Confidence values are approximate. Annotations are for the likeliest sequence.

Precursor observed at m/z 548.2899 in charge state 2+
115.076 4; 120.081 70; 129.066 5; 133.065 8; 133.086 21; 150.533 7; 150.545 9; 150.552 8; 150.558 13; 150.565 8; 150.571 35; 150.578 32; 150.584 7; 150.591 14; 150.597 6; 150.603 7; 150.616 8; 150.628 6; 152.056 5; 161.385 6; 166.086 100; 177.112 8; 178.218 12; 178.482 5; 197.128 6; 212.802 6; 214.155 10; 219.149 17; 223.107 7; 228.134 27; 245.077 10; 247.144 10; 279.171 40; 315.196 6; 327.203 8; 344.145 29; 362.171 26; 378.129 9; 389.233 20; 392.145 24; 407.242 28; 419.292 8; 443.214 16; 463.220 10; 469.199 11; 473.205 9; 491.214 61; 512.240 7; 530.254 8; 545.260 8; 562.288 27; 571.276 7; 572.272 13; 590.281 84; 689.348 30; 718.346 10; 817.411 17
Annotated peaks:
166.09 → y1 +F
279.17 → y2 +I
247.14 → b2 +VF
362.17 → b3 +D
491.21 → b4 +E
590.28 → b5 +V
689.35 → b6 +V
817.41 → b7 +Q
473.21 → b4-H2O
572.27 → b5-H2O
219.15 → a2
463.22 → a4
562.29 → a5
228.13 → int VQ
245.08 → int DE
327.20 → int VVQ
344.15 → int DEV
392.15 → int FDE
443.21 → int DEVV
120.08 → immonium F
Possible peptides:
- VFDEVVQIF: 0.99
Modified residues: none
Chemical formula: C53H78N10O15
Theoretical neutral mass: 1094.5648 Da
Matched intensity: 62%
Cleavages seen: 7 of 8
From protein: UMP-CMP kinase (CMPK1, P30085)
Precursor neutral mass: 1094.565 Da
Order taken from the database: V1-F2

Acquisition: Sample: Homo sapiens. Experimental condition: extract: HLA-I bound peptides (immunoprecipitation). The peptides were not produced by a protease digestion step. The fragmentation method was HCD, and the measurements were made on Orbitrap Fusion Lumos.